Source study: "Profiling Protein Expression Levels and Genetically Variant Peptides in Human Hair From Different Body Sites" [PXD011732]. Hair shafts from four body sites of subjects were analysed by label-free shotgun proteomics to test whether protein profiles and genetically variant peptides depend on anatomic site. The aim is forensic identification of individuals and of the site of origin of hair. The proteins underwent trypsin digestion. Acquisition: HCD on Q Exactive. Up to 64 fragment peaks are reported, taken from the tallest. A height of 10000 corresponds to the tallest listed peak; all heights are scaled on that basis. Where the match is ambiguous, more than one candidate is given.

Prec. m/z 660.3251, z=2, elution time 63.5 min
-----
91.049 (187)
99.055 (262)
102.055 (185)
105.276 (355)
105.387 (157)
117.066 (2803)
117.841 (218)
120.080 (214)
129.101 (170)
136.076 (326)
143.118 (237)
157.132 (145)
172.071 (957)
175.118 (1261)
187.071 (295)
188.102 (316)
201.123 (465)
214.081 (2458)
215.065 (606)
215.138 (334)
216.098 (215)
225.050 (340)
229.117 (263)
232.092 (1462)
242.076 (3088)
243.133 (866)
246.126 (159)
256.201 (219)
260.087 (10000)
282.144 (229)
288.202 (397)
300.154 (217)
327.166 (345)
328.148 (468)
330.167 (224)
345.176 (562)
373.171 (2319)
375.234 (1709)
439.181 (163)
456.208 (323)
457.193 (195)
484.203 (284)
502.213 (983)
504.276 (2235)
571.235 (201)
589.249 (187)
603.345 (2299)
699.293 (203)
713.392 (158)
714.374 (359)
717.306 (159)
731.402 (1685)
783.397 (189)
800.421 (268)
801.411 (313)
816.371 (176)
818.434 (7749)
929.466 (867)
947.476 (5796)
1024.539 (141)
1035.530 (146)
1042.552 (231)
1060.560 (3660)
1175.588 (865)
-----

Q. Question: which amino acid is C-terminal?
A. It is arginine (R).

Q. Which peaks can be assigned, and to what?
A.
| m/z | ion |
|---|---|
| 175.118 | y1 +R |
| 288.202 | y2 +L |
| 375.234 | y3 +S |
| 504.276 | y4 +E |
| 603.345 | y5 +V |
| 731.402 | y6 +Q |
| 818.434 | y7 +S |
| 947.476 | y8 +E |
| 1060.560 | y9 +L |
| 1175.588 | y10 +D |
| 260.087 | b2 +[Carbamidomethyl]-SD |
| 373.171 | b3 +L |
| 502.213 | b4 +E |
| 589.249 | b5 +S |
| 717.306 | b6 +Q |
| 816.371 | b7 +V |
| 713.392 | y6-H2O |
| 714.374 | y6-NH3 |
| 800.421 | y7-H2O |
| 801.411 | y7-NH3 |
| 929.466 | y8-H2O |
| 1042.552 | y9-H2O |
| 242.076 | b2-H2O |
| 484.203 | b4-H2O |
| 571.235 | b5-H2O |
| 699.293 | b6-H2O |
| 117.066 | a1 |
| 232.092 | a2 |
| 345.176 | a3 |
| 188.102 | int. SQ-CO |
| 201.123 | int. SL |
| 215.138 | int. LE-CO |
| 216.098 | int. SQ |
| 229.117 | int. DL |
| 243.133 | int. LE |
| 330.167 | int. LES |
| 102.055 | immonium E |

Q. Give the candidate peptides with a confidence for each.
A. [Carbamidomethyl]-SDLESQVESLR
Certainty: 0.85